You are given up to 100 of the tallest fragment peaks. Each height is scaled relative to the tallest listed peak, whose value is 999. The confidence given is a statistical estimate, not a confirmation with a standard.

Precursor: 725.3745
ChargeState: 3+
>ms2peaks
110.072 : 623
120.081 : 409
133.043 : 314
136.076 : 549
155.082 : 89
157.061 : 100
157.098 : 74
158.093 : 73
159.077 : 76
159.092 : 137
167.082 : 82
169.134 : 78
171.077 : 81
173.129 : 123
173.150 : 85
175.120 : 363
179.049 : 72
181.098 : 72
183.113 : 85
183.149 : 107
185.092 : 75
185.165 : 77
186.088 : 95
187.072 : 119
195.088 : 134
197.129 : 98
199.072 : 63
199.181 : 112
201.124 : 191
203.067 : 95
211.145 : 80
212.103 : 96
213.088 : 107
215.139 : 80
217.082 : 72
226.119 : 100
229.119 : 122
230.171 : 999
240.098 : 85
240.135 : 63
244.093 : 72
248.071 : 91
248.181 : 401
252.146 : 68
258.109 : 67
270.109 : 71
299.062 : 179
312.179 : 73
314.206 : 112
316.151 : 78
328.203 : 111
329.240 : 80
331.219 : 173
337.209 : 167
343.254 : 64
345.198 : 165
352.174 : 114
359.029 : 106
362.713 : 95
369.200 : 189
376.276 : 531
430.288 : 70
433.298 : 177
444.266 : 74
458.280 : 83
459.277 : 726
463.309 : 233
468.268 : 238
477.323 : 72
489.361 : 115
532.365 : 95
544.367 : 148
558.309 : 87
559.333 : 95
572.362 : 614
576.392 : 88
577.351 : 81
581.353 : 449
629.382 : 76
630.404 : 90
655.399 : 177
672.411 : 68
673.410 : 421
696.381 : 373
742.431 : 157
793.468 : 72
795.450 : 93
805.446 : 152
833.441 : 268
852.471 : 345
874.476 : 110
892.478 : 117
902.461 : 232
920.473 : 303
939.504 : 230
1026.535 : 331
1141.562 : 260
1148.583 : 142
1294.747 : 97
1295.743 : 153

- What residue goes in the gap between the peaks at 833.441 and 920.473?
  Observed 87.032, residue mass 87.032, matched to serine (S).

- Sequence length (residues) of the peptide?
  18 residues.

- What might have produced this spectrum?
  [TMT6plex]-TQLTC[Carbamidomethyl]SLN[Deamidated]SSGVDIVGHR (very high, 99%)

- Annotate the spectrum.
  110.072 is imm. H, 133.043 is imm. C(cam), 157.098 is int GV, 158.093 is y(1)-NH3, 173.129 is int SL-CO, 175.120 is y(1), 183.113 is int SL-H2O, 195.088 is int GH, 197.129 is int LT-H2O, 201.124 is int SL, 203.067 is int N[Deamidated]S, 215.139 is int LT, 229.119 is int LN[Deamidated], 230.171 is whole tag, 248.071 is int C[Carbamidomethyl]S, 312.179 is y(2), 316.151 is int SLN[Deamidated], 331.219 is b(1), 352.174 is y(3)-NH3, 369.200 is y(3), 459.277 is b(2), 468.268 is y(4), 544.367 is a(3), 572.362 is b(3), 581.353 is y(5), 655.399 is b(4)-H2O, 673.410 is b(4), 696.381 is y(6), 795.450 is y(7), 805.446 is a(5), 833.441 is b(5), 852.471 is y(8), 892.478 is a(6), 902.461 is b(6)-H2O, 920.473 is b(6), 939.504 is y(9), 1026.535 is y(10), 1141.562 is y(11), 1148.583 is b(8)

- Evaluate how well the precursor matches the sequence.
  From the calculated m/z, 725.3740, an error of +0.8 ppm follows.

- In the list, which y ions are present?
  y1, y2, y3, y4, y5, y6, y7, y8, y9, y10 and y11.

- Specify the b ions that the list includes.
  b1, b2, b3, b4, b5, b6 and b8.